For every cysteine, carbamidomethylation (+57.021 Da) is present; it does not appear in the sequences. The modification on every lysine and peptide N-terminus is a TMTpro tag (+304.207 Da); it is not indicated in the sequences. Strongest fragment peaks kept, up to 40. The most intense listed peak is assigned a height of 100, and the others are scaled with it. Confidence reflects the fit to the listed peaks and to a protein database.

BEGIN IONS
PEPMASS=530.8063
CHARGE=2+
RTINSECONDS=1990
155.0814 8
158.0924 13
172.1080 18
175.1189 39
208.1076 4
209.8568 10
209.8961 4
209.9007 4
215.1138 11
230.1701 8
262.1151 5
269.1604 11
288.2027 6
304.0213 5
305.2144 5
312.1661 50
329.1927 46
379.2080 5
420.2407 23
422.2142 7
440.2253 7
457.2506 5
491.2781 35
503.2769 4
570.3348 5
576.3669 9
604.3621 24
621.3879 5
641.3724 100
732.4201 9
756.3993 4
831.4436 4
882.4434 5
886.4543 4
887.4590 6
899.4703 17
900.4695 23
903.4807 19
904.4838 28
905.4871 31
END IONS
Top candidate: DALQPGR
Match confidence: firm, 99%
Close rivals: n/a
PTMs: only the fixed ones
Chemical formula: C39[13C]7H78N12[15N]2O14
Calculated monoisotopic mass: 1059.5997 Da
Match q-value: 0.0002
Precursor neutral mass: 1059.598 Da
Peaks accounted for:
155.0814	int PG
158.0924	y1-NH3
175.1189	y1
215.1138	y2-NH3
305.2144	cleaved tag
312.1661	y3-NH3
329.1927	y3
420.2407	b1
440.2253	y4-NH3
457.2506	y4
491.2781	b2
570.3348	y5
576.3669	a3
604.3621	b3
641.3724	y6
732.4201	b4

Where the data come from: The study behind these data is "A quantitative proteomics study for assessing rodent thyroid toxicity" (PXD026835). Sample source (organism): Rattus norvegicus. Sample details: strain: Wistar (RjHan:WI), male; material: liver; fraction: 2. Enzymatic digestion was performed using trypsin. Instrument: Q Exactive HF, HCD.